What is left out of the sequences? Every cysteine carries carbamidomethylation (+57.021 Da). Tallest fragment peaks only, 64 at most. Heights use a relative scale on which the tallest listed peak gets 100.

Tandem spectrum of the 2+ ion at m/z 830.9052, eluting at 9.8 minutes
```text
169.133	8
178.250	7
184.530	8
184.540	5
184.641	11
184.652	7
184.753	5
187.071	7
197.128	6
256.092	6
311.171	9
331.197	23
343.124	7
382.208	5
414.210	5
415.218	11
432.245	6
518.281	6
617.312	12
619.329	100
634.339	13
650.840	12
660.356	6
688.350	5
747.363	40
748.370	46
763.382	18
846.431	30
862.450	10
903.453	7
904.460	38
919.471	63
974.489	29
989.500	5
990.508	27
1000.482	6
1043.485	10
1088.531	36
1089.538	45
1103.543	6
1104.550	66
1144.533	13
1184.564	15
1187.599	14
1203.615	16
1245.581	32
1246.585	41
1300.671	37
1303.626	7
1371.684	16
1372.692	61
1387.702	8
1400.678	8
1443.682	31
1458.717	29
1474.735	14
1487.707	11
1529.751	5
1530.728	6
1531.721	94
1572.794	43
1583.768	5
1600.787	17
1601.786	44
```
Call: ADSGPVNTGVETTTPSK [70%] or ADGSPVNTGVETTTPSK [5%] or none of these [25%]
Observed mass: 1659.796 Da
Peak labels (best match):
ion	m/z
z6+H	619.329
c16	1531.721
y9	919.471
z14+H	1372.692
z7+H	748.370
c13	1246.585
z7	747.363
z9+H	904.460
c13-H	1245.581
c15-H	1443.682
z8	846.431
z15	1458.717
y3	331.197
y7	763.382
z14	1371.684
y15	1474.735
c12-H	1144.533
y6	634.339
y12^2+	617.312
y4-NH3	415.218
c11-H	1043.485
y8	862.450
internal-PVN	311.171
y14	1387.702
z9	903.453
b2	187.071
z5+H	518.281
y4	432.245
b3-H2O	256.092

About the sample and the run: Species of origin: Homo sapiens. The peptides result from digestion with trypsin. Acquisition details: instrument Orbitrap Fusion Lumos, fragmentation EThcD.